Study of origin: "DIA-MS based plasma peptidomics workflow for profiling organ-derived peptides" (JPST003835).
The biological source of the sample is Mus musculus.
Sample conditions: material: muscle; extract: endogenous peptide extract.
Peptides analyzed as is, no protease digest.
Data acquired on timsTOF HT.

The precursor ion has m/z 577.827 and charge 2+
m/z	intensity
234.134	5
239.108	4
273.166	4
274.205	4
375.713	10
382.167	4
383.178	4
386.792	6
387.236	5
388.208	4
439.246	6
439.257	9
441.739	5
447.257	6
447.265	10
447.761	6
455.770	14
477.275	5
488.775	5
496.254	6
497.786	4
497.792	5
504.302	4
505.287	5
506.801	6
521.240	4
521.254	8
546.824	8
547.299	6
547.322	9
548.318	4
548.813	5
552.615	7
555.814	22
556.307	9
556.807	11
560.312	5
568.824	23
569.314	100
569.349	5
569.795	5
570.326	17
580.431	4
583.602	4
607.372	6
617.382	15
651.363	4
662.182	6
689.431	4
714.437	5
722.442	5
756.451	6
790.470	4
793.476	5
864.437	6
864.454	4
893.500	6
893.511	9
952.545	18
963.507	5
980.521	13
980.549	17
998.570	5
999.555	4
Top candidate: [+42.0106]-TTHRLVMVR - 99%
Modifications: acetylation on the N-terminus; Theoretical neutral mass: 1153.6390 Da; Cleavages seen: 6 of 8; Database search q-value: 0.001; Neutral mass: 1153.639 Da
Marked peaks: b6++ at 375.713; b3 at 382.167; y6++ at 387.236; y3-NH3 at 388.208; y7-NH3++ at 447.257; y7-NH3++ isotope at 447.761; y7++ at 455.770; y8-NH3++ at 497.786; y4 at 504.302; b4-NH3 at 521.240; precursor-H2O++ at 568.824; precursor-NH3++ at 569.314; y5 at 617.382; b5 at 651.363; y6-NH3 at 756.451; b7-NH3 at 864.437; y7-NH3 at 893.511; b8-NH3 at 963.507; b8 at 980.521